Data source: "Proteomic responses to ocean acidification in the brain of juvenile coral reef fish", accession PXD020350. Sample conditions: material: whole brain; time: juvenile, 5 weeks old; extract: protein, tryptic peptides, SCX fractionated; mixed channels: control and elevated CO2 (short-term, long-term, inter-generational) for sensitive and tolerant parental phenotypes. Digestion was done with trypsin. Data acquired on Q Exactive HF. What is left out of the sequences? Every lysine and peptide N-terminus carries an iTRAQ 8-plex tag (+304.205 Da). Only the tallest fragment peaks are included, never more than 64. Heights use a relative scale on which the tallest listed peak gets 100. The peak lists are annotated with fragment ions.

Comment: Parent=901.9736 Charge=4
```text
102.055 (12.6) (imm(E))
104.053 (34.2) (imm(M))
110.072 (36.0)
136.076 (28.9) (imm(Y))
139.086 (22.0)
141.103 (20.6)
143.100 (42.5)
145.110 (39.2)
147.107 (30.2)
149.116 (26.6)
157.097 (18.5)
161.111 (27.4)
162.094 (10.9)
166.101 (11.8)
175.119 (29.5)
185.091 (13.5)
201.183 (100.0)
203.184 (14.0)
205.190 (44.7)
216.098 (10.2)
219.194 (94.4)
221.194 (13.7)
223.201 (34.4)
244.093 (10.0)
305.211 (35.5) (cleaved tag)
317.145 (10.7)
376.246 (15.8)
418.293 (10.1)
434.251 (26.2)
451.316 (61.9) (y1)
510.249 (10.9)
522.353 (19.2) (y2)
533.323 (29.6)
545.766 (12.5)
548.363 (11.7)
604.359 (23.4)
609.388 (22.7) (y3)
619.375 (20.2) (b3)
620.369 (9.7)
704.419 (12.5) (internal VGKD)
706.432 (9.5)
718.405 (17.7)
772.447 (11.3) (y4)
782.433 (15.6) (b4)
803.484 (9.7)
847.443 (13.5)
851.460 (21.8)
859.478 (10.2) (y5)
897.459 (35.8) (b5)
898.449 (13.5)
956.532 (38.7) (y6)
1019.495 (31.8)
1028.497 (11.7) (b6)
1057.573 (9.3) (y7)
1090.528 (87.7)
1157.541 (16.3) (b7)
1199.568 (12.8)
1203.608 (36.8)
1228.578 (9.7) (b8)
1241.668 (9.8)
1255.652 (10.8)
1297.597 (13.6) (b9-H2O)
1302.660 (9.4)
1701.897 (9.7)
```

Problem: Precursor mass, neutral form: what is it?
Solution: Neutral mass = 4 × (m/z − 1.00728) = 3603.865 Da.

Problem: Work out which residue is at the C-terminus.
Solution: The residue is lysine (K).

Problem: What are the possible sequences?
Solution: SNLYDMEASMAVGKDVVETPSYSAK
Confidence: near certain
Competing matches: n/a

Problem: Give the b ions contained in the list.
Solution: b3, b4, b5, b6, b7 and b8.

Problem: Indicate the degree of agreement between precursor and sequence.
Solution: Expected m/z 901.9715; deviation +2.3 ppm.